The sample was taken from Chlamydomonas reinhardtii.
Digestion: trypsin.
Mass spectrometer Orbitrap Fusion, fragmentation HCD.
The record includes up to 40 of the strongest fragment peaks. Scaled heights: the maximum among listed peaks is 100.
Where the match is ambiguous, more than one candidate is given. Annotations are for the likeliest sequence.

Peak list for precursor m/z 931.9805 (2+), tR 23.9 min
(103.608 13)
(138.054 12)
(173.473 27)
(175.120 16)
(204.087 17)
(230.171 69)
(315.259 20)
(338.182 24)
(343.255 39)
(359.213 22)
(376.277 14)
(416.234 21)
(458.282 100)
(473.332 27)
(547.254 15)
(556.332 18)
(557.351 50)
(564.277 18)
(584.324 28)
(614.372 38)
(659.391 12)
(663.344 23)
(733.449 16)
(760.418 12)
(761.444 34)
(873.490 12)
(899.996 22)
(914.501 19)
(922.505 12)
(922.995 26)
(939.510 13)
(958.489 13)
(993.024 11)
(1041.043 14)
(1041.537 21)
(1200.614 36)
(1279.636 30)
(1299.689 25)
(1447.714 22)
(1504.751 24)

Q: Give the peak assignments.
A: 175.120 (y1 +R), 338.182 (y2 +Y), 564.277 (y4 +PE), 663.344 (y5 +V), 1279.636 (y10), 1447.714 (y12 +PA), 1504.751 (y13 +G), 359.213 (b1 +(tmt)-E), 416.234 (b2 +G), 584.324 (b4 +PA), 958.489 (b7 +PYN), 1200.614 (b9 +LE), 1299.689 (b10 +V), 547.254 (y4-NH3), 556.332 (a4), 230.171 (whole tag)

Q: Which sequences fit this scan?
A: (tmt)-EGPAPYNLEVPEYR
Certainty: 99%
Close rivals: n/a

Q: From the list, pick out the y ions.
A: y1, y2, y4, y5, y10, y12 and y13.